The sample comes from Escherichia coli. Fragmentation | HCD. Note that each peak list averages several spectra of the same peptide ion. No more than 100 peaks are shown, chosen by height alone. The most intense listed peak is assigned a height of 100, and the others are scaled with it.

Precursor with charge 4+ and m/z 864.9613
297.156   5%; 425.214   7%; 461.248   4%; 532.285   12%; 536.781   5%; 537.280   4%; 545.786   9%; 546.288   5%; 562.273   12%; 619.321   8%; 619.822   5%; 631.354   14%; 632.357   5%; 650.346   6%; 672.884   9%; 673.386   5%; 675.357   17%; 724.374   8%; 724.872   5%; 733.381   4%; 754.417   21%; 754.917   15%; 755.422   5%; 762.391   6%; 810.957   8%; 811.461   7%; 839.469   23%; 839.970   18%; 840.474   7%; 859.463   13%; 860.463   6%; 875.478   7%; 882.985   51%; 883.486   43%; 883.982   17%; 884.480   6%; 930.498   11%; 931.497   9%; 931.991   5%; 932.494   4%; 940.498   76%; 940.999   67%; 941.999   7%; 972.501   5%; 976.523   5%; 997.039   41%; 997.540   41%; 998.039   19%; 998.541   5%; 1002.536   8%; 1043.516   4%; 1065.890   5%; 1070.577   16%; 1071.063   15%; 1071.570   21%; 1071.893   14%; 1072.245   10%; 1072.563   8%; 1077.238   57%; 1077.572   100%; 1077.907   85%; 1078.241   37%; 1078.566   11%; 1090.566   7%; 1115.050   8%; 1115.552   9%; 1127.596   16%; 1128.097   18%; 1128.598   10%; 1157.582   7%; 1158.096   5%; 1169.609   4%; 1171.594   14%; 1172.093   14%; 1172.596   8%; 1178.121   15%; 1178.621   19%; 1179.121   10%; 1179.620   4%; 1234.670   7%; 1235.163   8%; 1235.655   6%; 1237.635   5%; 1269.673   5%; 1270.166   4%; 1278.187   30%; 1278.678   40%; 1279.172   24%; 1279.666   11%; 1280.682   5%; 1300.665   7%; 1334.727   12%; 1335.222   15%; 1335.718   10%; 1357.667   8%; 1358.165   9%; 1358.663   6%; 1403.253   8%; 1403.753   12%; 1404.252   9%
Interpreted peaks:
m/z 672.88: y12 2+
m/z 754.42: y13 2+ +Y
m/z 810.96: y14 2+ +L
m/z 839.47: y15 2+ +G
m/z 882.99: y16 2+ +S
m/z 940.50: y17 2+ +D
m/z 997.04: y18 2+ +L
m/z 1070.58: y19 2+ +F
m/z 1127.60: y20 2+ +N
m/z 1178.12: y21 2+ +T
m/z 1234.67: y22 2+ +L
m/z 1278.19: y23 2+ +S
m/z 1334.73: y24 2+ +I
m/z 1403.25: y25 2+ +H
m/z 1077.24: y29 3+
m/z 1169.61: y21-NH3 2+
m/z 1269.67: y23-NH3 2+
m/z 972.50: b9-NH3
m/z 1300.67: b12-NH3
m/z 650.35: b12-H2O 2+
m/z 724.37: b13-NH3 2+
m/z 297.16: internal-PQA
m/z 425.21: internal-PQAQ
m/z 562.27: internal-PQAQH
m/z 675.36: internal-PQAQHI
m/z 673.39: y12 2+ isotope
m/z 724.87: b13-NH3 2+ isotope
m/z 754.92: y13 2+ isotope
m/z 755.42: y13 2+ 2nd isotope
m/z 811.46: y14 2+ isotope
m/z 839.97: y15 2+ isotope
m/z 840.47: y15 2+ 2nd isotope
m/z 883.49: y16 2+ isotope
m/z 883.98: y16 2+ 2nd isotope
m/z 884.48: y16 2+ 3rd isotope
m/z 941.00: y17 2+ isotope
m/z 997.54: y18 2+ isotope
m/z 998.04: y18 2+ 2nd isotope
m/z 998.54: y18 2+ 3rd isotope
m/z 1071.06: y19 2+ isotope
m/z 1071.57: y19 2+ 2nd isotope
m/z 1077.57: y29 3+ isotope
m/z 1077.91: y29 3+ 2nd isotope
m/z 1078.24: y29 3+ 3rd isotope
m/z 1128.10: y20 2+ isotope
m/z 1128.60: y20 2+ 2nd isotope
m/z 1178.62: y21 2+ isotope
m/z 1179.12: y21 2+ 2nd isotope
m/z 1179.62: y21 2+ 3rd isotope
m/z 1235.16: y22 2+ isotope
m/z 1235.66: y22 2+ 2nd isotope
m/z 1270.17: y23-NH3 2+ isotope
m/z 1278.68: y23 2+ isotope
m/z 1279.17: y23 2+ 2nd isotope
m/z 1279.67: y23 2+ 3rd isotope
m/z 1335.22: y24 2+ isotope
m/z 1335.72: y24 2+ 2nd isotope
m/z 1403.75: y25 2+ isotope
m/z 1404.25: y25 2+ 2nd isotope
Proposed sequence: QVPQAQHISLTNFLDSGLYTSLTERLVAAQR 0.99
Modified residues: none
Matched intensity: 79%
Bonds covered: 15 of 30
Protein: PTS system mannitol-specific EIICBA component (mtlA, P00550)
Residues whose order the peaks leave open: Q1-V2, P3-Q6, T20-R31